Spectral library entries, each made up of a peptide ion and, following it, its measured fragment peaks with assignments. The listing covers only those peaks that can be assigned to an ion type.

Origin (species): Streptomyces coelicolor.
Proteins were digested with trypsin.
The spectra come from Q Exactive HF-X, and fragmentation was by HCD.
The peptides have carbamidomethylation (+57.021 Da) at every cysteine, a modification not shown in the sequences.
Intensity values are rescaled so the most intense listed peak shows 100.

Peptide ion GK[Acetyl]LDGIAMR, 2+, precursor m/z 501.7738
m/z 126.09 intensité 100 (imm K(ac)-NH3)
m/z 158.09 intensité 3 (y1-NH3)
m/z 175.12 intensité 14 (y1)
m/z 211.11 intensité 10 (b2-NH3)
m/z 228.13 intensité 41 (b2)
m/z 289.13 intensité 3 (y2-NH3)
m/z 341.22 intensité 4 (b3)
m/z 357.18 intensité 3 (DGIA internal)
m/z 360.17 intensité 3 (y3-NH3)
m/z 377.19 intensité 7 (y3)
m/z 547.30 intensité 31 (y5)
m/z 662.33 intensité 35 (y6)
m/z 775.41 intensité 52 (y7)
How sure: 0.99

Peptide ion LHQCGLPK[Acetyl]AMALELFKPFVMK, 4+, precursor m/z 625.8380
m/z 104.05 intensité 21 (imm M)
m/z 110.07 intensité 25 (imm H)
m/z 120.08 intensité 29 (imm F)
m/z 126.09 intensité 100 (imm K(ac)-NH3)
m/z 129.10 intensité 70 (y1-H2O)
m/z 130.09 intensité 26 (y1-NH3)
m/z 147.11 intensité 44 (y1)
m/z 203.08 intensité 23 (AM internal)
m/z 240.17 intensité 23 (PK[Acetyl]-CO internal)
m/z 245.13 intensité 22 (PF internal)
m/z 251.15 intensité 41 (b2)
m/z 266.12 intensité 15 (HQ internal)
m/z 268.17 intensité 73 (PK[Acetyl] internal)
m/z 274.12 intensité 20 (AMA internal)
m/z 278.15 intensité 38 (y2)
m/z 339.20 intensité 53 (PK[Acetyl]A internal)
m/z 344.20 intensité 29 (PFV internal)
m/z 346.12 intensité 18 (QCG internal)
m/z 379.21 intensité 29 (b3)
m/z 470.24 intensité 22 (PK[Acetyl]AM internal)
m/z 541.28 intensité 34 (PK[Acetyl]AMA internal)
m/z 596.26 intensité 91 (b5)
m/z 598.00 intensité 56 (y15+++)
m/z 598.34 intensité 81 (y15+++ isotope)
m/z 621.34 intensité 84 (y5)
m/z 654.36 intensité 22 (PK[Acetyl]AMAL internal)
m/z 661.88 intensité 15 (y11++)
m/z 681.35 intensité 34 (a6)
m/z 709.34 intensité 99 (b6)
m/z 749.44 intensité 27 (y6)
m/z 762.92 intensité 25 (y13++)
m/z 896.50 intensité 71 (y7)
m/z 1009.59 intensité 21 (y8)
m/z 1138.64 intensité 20 (y9)
How sure: 0.99